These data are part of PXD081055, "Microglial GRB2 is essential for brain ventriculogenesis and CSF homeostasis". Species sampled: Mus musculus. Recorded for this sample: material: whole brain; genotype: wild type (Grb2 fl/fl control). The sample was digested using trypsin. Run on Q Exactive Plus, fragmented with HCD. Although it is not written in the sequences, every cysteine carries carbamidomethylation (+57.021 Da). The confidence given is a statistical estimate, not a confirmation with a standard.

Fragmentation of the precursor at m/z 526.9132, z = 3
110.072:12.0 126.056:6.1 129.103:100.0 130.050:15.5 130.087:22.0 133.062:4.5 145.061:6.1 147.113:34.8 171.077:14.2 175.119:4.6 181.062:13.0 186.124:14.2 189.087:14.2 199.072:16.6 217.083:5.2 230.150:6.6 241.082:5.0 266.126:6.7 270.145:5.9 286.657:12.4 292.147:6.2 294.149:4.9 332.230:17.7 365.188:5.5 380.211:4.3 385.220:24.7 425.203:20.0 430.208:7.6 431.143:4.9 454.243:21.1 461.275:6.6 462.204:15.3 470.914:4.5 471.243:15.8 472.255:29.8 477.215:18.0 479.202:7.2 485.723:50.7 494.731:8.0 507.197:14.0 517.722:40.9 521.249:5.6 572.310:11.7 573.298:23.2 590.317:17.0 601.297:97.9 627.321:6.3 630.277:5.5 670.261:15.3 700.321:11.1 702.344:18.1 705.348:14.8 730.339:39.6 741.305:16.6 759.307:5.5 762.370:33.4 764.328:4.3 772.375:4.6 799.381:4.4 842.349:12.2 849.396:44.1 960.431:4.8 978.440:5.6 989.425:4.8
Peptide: RVESEESGDEEGKK (confidence 99%)
Elemental formula: C62H103N19O29
Monoisotopic mass: 1577.7169 Da
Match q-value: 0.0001
From protein: Protein phosphatase 1 regulatory subunit 7 (Ppp1r7, Q3UM45)
Location: 21-34
Protein's organism: Mus musculus
Neutral mass: 1577.718 Da
Fragment matches:
mz,ion
129.10,y1-H2O
601.30,b5
849.40,y8
730.34,b6
147.11,y1
762.37,y7
472.26,b4
385.22,b3
573.30,y5-NH3
130.09,y1-NH3
454.24,b4-H2O
425.20,y8++
702.34,a6
332.23,y3
590.32,y5
199.07,ES-H2O internal
705.35,y6
189.09,ES-CO internal
186.12,GK internal
286.66,y5-H2O++
572.31,y5-H2O
461.28,y4
292.15,b5-H2O++
145.06,SG internal
978.44,y9
217.08,ES internal
431.14,GDEE internal
960.43,y9-H2O
989.43,b9